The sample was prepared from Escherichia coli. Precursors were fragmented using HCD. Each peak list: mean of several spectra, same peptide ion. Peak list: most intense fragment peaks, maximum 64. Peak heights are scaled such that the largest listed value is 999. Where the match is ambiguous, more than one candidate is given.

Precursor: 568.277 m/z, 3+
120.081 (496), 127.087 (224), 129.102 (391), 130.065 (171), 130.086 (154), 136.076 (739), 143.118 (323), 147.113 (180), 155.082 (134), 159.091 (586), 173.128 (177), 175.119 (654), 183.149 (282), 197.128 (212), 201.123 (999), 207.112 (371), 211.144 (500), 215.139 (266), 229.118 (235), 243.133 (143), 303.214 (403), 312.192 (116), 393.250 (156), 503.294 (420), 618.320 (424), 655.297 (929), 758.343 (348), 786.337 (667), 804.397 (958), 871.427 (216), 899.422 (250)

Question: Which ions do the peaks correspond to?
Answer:
175.119 y1 +R
303.214 y2 +K
503.294 y4 +AE
618.320 y5 +D
804.397 y6 +W
655.297 b6
786.337 b7 +M
899.422 b8 +I
758.343 a7
871.427 a8
159.091 W immonium

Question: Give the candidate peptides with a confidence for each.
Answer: {"C[+39.9949]RIGANMIWDAEKR": "almost certain, 99%"}